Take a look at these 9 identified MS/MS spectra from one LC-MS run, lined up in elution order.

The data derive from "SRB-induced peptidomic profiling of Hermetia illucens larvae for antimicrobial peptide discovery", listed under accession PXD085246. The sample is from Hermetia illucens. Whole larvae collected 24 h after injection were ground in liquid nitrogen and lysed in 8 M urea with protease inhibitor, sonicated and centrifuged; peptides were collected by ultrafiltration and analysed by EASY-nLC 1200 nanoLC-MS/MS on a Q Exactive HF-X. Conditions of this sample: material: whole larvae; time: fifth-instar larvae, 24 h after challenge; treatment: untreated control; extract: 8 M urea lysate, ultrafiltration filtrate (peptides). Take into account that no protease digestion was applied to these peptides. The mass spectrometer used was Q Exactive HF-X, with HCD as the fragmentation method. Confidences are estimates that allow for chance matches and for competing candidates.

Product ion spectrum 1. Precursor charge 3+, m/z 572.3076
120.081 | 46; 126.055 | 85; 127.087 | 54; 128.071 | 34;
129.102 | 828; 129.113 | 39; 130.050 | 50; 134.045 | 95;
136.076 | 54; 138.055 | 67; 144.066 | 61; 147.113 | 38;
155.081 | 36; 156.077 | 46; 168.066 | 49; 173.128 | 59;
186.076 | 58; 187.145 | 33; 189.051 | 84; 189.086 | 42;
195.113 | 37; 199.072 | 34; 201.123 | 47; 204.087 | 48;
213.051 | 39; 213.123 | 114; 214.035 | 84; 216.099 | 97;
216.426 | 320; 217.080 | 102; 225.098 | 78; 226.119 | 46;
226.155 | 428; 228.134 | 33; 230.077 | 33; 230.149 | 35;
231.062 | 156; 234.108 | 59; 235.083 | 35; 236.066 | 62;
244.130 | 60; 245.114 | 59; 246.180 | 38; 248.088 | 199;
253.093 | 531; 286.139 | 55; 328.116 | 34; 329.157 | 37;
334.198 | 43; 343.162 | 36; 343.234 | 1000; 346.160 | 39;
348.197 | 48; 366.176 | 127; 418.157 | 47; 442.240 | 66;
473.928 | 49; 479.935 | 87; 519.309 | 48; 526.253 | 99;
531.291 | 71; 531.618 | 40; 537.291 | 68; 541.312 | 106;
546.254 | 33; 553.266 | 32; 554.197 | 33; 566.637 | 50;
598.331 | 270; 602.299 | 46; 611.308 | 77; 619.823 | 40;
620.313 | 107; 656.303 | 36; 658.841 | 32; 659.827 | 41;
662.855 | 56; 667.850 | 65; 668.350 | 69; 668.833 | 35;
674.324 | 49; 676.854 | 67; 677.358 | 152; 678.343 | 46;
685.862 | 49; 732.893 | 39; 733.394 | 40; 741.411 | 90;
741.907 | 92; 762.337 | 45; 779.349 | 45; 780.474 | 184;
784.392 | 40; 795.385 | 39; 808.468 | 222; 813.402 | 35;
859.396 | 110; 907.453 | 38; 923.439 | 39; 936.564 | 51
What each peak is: y2 at 234.108, y7 at 779.349, y8 at 907.453, b3 at 329.157, b4 at 442.240, b5 at 541.312, b6 at 598.331, b7++ at 348.197, b8 at 808.468, b9 at 936.564, b10++ at 519.309, b13++ at 677.358, b14++ at 741.411, y2-H2O at 216.099, y2-NH3 at 217.080, b3-H2O++ at 156.077, b13-H2O++ at 668.350, b14-NH3++ at 732.893, a8 at 780.474, p-NH3+++ at 566.637, imm. R at 129.113, b14-NH3++ 13C at 733.394, b14++ 13C at 741.907
Top hit: DGRLVGPIKTSNDKQS
Assignment confidence: 0.99
Formula: C71H123N23O26 | Bond coverage: 10 of 15 | Source protein: DUF4774 domain-containing protein (HERILL_LOCUS5998, A0A7R8ULQ7)

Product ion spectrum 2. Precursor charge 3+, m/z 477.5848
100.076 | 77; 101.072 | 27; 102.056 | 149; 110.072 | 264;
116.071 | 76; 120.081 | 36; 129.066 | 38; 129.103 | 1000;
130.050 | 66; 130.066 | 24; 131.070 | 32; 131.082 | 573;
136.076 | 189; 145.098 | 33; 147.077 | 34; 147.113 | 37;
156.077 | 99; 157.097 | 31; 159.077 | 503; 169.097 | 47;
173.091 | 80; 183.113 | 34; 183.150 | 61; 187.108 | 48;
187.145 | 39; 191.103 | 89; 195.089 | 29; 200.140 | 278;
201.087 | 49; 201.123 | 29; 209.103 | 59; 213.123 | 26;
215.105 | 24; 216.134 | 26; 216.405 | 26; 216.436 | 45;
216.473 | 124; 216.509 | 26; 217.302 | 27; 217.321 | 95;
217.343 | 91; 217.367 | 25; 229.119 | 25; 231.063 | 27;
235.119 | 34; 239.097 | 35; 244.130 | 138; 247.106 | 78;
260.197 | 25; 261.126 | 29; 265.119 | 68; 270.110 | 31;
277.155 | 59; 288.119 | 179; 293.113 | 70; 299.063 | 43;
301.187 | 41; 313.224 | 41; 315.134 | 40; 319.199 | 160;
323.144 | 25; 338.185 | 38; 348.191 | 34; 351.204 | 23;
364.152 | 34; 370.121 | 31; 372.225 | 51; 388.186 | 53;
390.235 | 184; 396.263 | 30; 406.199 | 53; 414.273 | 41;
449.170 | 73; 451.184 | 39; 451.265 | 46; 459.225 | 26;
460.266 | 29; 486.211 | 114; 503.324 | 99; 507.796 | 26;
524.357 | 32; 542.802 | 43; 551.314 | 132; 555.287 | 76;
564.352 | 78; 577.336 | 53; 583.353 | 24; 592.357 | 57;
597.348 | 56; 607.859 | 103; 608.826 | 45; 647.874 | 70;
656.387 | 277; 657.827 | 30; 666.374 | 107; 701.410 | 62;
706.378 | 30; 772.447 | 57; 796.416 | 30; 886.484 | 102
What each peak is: y2 at 338.185, y3 at 451.265, y4 at 564.352, y5 at 701.410, y5++ at 351.204, y6 at 772.447, y7 at 886.484, y8++ at 507.796, y9++ at 551.314, y10++ at 608.826, b2 at 215.105, y9-NH3++ at 542.802, y11-NH3++ at 657.827, a2 at 187.108, imm. H at 110.072, imm. Y at 136.076
Top hit: VDDSKNAHIIRY
Assignment confidence: 0.90
Formula: C62H99N19O20 | Bond coverage: 9 of 11 | Source protein: Uncharacterized protein (HERILL_LOCUS6158, A0A7R8UNF1)

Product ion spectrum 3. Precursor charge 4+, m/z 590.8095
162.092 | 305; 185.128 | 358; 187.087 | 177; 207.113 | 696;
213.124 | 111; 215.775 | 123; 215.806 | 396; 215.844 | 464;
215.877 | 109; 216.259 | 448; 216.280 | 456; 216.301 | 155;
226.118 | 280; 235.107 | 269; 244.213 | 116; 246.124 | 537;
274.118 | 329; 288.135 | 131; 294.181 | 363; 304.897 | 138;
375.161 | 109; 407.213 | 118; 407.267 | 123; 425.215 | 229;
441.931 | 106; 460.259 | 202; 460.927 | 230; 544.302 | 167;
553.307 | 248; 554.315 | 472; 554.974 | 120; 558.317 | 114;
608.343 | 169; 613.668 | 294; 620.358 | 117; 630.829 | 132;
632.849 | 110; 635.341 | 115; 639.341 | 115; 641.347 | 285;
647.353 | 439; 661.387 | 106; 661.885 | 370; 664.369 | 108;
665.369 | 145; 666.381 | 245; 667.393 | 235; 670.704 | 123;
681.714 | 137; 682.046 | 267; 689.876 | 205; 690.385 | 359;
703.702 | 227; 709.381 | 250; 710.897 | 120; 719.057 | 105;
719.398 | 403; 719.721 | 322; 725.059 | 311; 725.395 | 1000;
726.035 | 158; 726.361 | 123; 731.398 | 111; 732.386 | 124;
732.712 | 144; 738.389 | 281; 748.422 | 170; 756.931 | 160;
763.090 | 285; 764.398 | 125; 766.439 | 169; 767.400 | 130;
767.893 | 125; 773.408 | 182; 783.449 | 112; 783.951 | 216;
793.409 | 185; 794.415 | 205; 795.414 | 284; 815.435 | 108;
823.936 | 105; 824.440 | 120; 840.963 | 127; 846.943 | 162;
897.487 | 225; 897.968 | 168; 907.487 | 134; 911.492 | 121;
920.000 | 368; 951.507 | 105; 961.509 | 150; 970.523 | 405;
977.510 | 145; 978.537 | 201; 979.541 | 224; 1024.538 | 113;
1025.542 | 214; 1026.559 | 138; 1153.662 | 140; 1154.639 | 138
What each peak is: y2 at 294.181, y3 at 407.267, y11++ at 661.885, y12++ at 719.398, y13++ at 783.449, y14++ at 840.963, y16++ at 920.000, y16+++ at 613.668, y17++ at 970.523, y17+++ at 647.353, y18+++ at 709.381, y19+++ at 738.389, b2 at 235.107, y12-NH3++ at 710.897, y16-NH3++ at 911.492, y17-H2O++ at 961.509, a2 at 207.113
Top hit: FSWTGTDKDGRKFNQGKIFK
Assignment confidence: 0.99
Formula: C108H162N30O30 | Bond coverage: 10 of 19 | Source protein: Elongation factor 1-gamma (HERILL_LOCUS8204, A0A7R8UQX2)

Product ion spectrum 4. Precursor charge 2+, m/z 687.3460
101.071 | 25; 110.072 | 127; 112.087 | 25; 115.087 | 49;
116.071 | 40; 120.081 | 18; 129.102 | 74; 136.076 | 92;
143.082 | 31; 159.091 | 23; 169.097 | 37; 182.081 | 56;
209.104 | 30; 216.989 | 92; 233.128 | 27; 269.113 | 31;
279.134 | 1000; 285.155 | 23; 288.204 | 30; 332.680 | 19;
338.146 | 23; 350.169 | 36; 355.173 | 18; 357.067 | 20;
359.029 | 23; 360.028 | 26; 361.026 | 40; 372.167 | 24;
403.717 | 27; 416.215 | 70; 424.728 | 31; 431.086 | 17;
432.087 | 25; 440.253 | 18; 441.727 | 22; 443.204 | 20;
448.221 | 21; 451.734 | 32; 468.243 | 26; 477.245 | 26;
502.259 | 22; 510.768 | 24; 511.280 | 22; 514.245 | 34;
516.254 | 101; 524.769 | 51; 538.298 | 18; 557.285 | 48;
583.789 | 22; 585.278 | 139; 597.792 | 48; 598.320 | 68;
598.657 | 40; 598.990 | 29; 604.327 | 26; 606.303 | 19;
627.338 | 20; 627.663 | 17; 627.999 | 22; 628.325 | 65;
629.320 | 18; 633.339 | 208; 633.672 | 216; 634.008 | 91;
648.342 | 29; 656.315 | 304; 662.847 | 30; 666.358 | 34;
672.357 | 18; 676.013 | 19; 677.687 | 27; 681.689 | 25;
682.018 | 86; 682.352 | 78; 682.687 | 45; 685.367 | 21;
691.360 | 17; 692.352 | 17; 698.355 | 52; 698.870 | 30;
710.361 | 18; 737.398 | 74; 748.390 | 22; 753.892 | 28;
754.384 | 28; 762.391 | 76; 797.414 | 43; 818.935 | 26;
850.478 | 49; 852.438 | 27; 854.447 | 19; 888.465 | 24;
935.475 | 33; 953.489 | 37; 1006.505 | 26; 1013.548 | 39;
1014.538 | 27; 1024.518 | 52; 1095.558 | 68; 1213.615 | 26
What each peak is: y1 at 182.081, y2 at 279.134, y3 at 350.169, b2 at 143.082, b4 at 285.155, b5 at 448.221, b6 at 585.278, b7 at 656.315, b9 at 852.438, b10 at 953.489, b10++ at 477.245, b11 at 1024.518, b12 at 1095.558, b10-H2O at 935.475, b10-H2O++ at 468.243, b11-H2O at 1006.505, a2 at 115.087, a6 at 557.285, a7 at 628.325, int. AP at 169.097, int. HA at 209.104, int. AYH at 372.167, int. PVTAA at 440.253, int. AAYH at 443.204, imm. H at 110.072, imm. Y at 136.076
Top hit: AAAAYHAPVTAAPY
Assignment confidence: 0.99
Formula: C64H92N16O18 | Bond coverage: 10 of 13 | Source protein: Cuticle protein 16.5 (HERILL_LOCUS4026, A0A7R8UHP5)

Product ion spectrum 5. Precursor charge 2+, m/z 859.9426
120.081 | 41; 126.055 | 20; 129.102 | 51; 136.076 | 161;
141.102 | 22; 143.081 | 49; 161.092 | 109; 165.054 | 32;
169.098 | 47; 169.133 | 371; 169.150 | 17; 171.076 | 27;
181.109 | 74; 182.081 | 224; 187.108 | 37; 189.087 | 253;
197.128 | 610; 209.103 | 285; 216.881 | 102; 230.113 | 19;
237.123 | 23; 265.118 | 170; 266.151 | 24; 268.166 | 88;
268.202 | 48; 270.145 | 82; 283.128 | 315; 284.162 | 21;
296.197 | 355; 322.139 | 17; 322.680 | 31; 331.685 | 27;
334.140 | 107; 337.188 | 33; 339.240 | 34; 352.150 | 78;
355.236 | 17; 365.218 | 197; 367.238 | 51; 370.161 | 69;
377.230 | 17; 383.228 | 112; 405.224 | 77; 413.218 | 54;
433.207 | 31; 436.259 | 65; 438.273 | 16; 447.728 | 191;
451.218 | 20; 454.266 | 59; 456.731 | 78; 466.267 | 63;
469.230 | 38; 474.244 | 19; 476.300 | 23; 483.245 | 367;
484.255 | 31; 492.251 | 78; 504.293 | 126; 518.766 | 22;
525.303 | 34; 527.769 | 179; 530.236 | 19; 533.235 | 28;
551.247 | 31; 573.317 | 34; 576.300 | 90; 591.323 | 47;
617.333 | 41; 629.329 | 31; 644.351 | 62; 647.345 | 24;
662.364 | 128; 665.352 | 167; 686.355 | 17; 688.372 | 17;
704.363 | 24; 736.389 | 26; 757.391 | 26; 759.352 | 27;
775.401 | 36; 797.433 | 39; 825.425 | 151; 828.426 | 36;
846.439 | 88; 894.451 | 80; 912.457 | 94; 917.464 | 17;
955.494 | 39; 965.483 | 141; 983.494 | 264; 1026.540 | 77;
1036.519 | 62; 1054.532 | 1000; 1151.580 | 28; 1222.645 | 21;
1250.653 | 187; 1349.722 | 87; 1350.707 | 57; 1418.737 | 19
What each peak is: y1 at 182.081, y2 at 283.128, y3 at 370.161, y4 at 469.230, y6 at 665.352, y7 at 736.389, y9 at 894.451, b2 at 209.103, b4 at 405.224, b5 at 504.293, b6 at 591.323, b7 at 662.364, b8 at 825.425, b8++ at 413.218, b9 at 912.457, b9++ at 456.731, b10 at 983.494, b10++ at 492.251, b11 at 1054.532, b11++ at 527.769, b12 at 1151.580, b12++ at 576.300, b13 at 1250.653, b14 at 1349.722, y2-H2O at 265.118, y3-H2O at 352.150, y4-H2O at 451.218, y6-H2O at 647.345, b6-H2O at 573.317, b7-H2O at 644.351, b9-H2O++ at 447.728, b10-H2O at 965.483, b10-H2O++ at 483.245, b11-H2O at 1036.519, b11-H2O++ at 518.766, b15-H2O at 1418.737, a2 at 181.109, a4 at 377.230, a5 at 476.300, a8 at 797.433, a10 at 955.494, a11 at 1026.540, int. AP-CO at 141.102, int. AA at 143.081, int. ST-CO at 161.092, int. AP at 169.098, int. PV-CO at 169.133, int. ST-H2O at 171.076, int. VS at 187.108, int. ST at 189.087, int. PV at 197.128, int. SAA at 230.113, int. APV at 268.166, int. PVV at 296.197, int. SAY at 322.139, int. PVVS at 383.228, int. PVVSA at 454.266, int. PVVSAY at 617.333, imm. Y at 136.076
Top hit: HAPVVSAYSAAPVVSTY
Assignment confidence: 0.99
Formula: C79H119N19O24 | Bond coverage: 14 of 16 | Source protein: Cuticle protein 16.5 (HERILL_LOCUS4692, A0A7R8UJA8)

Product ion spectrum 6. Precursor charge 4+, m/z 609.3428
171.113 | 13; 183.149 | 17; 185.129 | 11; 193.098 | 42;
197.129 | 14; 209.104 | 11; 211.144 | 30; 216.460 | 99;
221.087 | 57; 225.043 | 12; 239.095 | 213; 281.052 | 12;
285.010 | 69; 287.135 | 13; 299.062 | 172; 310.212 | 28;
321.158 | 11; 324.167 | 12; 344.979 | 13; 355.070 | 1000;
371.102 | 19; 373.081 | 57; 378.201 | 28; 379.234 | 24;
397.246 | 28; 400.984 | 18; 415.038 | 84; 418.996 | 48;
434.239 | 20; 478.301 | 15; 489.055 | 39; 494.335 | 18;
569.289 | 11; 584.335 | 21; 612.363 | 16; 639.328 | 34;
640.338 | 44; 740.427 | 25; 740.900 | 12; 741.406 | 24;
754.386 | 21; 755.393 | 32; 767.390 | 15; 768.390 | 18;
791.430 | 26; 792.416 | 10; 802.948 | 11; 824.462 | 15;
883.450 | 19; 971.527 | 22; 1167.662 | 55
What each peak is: y7 at 824.462, y8 at 971.527, y10 at 1167.662, y10++ at 584.335, y13++ at 740.900, y14++ at 791.430, b6 at 612.363, b7 at 740.427
Top hit: AAKVLEQLTGQQPVFSKARYTV
Assignment confidence: 0.90
Formula: C110H180N30O32 | Bond coverage: 7 of 21 | Source protein: Large ribosomal subunit protein uL5 (HERILL_LOCUS10811, A0A7R8YX78)

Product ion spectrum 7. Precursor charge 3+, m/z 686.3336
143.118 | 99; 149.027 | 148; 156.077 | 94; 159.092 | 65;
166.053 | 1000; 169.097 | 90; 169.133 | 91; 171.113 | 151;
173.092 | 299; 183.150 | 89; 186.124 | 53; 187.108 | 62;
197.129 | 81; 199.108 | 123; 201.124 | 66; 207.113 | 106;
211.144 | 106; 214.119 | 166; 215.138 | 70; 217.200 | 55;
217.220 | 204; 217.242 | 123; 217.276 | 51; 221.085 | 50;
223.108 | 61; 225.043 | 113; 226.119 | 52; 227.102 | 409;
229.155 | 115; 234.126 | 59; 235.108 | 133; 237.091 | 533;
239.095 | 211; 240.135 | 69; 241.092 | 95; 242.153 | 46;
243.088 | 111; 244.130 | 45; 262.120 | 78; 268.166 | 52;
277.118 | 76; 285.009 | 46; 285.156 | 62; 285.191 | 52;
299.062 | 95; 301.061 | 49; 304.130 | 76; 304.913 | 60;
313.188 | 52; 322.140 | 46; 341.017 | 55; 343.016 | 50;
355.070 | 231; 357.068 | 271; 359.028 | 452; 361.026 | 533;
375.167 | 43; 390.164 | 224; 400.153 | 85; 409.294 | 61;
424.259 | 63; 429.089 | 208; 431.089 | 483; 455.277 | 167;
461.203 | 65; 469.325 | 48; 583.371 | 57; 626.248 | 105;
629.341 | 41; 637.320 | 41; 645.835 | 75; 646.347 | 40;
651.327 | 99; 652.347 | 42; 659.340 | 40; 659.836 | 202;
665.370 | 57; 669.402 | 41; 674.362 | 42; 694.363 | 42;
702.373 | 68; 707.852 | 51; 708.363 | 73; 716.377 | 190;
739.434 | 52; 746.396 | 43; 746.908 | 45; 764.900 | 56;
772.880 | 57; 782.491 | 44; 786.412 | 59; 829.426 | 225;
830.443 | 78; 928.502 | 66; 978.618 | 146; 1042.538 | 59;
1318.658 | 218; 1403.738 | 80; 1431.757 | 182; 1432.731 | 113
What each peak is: y1 at 166.053, y2 at 237.091, y3 at 400.153, y5 at 626.248, b4 at 455.277, b5 at 583.371, b7 at 829.426, b8 at 928.502, b9 at 1042.538, b11 at 1318.658, b11++ at 659.836, b12 at 1431.757, b12++ at 716.377, b13++ at 764.900, y2-CH4SO at 173.092, b11-NH3++ at 651.327, b12-NH3++ at 707.852, a12 at 1403.738, int. PEY at 390.164, int. PEYA at 461.203
Top hit: ARQVKMDVNFEIPEYAM(+15.99)
Assignment confidence: 0.99
Formula: C90H141N23O28S2 | Bond coverage: 11 of 16 | Source protein: Succinate--CoA ligase [ADP-forming] subunit beta, mitochondrial (HERILL_LOCUS14430, A0A7R8V4J7)

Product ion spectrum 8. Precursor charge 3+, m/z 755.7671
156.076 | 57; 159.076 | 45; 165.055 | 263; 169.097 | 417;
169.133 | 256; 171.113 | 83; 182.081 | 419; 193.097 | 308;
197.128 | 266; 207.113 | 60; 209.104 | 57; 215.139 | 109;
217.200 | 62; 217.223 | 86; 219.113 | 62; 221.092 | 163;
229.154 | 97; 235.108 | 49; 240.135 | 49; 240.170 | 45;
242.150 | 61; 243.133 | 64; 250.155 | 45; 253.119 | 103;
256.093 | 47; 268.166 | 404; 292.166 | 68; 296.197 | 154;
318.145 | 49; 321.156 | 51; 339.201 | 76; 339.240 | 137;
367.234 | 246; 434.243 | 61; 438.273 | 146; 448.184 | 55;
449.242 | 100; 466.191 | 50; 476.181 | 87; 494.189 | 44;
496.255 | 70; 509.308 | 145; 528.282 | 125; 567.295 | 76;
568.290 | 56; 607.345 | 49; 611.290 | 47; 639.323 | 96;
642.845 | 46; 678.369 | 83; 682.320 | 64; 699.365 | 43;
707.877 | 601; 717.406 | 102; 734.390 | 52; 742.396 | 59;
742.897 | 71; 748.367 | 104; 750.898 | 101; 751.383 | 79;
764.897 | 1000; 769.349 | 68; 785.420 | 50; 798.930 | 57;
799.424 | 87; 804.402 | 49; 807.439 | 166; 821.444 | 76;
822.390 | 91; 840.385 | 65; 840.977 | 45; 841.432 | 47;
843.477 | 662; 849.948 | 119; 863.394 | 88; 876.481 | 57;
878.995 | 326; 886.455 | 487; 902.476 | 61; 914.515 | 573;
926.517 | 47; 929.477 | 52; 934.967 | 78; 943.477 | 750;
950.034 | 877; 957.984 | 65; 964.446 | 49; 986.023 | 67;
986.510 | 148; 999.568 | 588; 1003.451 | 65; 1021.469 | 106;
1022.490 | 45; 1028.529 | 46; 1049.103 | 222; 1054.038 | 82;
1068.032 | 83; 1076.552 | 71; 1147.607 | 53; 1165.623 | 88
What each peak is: y16++ at 843.477, y17++ at 878.995, y18++ at 914.515, y19++ at 950.034, y20++ at 999.568, y21++ at 1049.103, b2 at 169.097, b3 at 268.166, b4 at 367.234, b5 at 438.273, b6 at 509.308, b3-H2O at 250.155, a3 at 240.170, a4 at 339.240, int. AAP at 240.135, int. VAA at 242.150, int. PVV at 296.197, int. APAV at 339.201
Top hit: APVVAAAPAVVAARSSQIVARNF
Assignment confidence: 0.90
Formula: C101H169N31O28 | Bond coverage: 6 of 22 | Source protein: Uncharacterized protein (HERILL_LOCUS5713, A0A7R8UKV4)

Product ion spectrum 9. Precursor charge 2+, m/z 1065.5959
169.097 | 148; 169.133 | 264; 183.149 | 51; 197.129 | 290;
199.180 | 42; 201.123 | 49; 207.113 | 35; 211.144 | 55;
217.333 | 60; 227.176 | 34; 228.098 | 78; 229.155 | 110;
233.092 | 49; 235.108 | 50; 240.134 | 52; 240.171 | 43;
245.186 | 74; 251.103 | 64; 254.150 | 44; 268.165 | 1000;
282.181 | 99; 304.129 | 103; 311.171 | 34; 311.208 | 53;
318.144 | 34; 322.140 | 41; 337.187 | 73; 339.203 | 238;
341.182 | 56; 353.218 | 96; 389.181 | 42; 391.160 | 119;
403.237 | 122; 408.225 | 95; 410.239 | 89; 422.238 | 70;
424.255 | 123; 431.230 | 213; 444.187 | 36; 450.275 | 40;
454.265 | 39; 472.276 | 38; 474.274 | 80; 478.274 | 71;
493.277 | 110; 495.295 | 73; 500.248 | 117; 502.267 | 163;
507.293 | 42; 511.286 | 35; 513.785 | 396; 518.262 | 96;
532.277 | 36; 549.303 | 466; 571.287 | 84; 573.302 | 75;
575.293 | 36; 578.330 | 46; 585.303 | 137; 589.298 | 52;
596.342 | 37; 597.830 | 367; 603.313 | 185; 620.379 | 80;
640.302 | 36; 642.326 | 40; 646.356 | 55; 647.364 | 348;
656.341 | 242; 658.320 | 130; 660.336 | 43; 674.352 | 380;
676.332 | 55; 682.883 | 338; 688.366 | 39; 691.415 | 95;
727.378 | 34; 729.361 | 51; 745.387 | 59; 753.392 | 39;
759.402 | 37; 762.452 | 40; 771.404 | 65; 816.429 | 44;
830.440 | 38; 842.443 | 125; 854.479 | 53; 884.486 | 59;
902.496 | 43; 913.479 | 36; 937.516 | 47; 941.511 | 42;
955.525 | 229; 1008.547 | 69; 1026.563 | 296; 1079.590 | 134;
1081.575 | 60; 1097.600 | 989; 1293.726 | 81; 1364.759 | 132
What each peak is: y2 at 245.186, b2 at 169.097, b3 at 268.165, b4 at 339.203, b5 at 502.267, b6 at 603.313, b7 at 674.352, b8 at 771.404, b9 at 842.443, b10 at 955.525, b11 at 1026.563, b12 at 1097.600, b14 at 1293.726, b15 at 1364.759, y2-H2O at 227.176, b6-H2O at 585.303, b7-H2O at 656.341, b8-H2O at 753.392, b10-H2O at 937.516, b11-H2O at 1008.547, b12-H2O at 1079.590, a3 at 240.171, a4 at 311.208, a5 at 474.274, a7 at 646.356, int. PV-CO at 169.133, int. PV at 197.129, int. SL at 201.123, int. AY-CO at 207.113, int. YS-H2O at 233.092, int. AY at 235.108, int. APA at 240.134, int. YS at 251.103, int. PAI at 282.181, int. AYS-H2O at 304.129, int. AYS at 322.140, int. TAPA at 341.182, int. APAI at 353.218, int. PAIAA at 424.255, int. PVAY at 431.230, int. PVAYS at 518.262, int. PVAYT at 532.277, int. PVAYSA at 589.298
Top hit: APVAYTAPAIAAPVAYSASLLL
Assignment confidence: 0.95
Formula: C101H160N22O28 | Bond coverage: 14 of 21 | Source protein: Uncharacterized protein (HERILL_LOCUS5713, A0A7R8UKV4)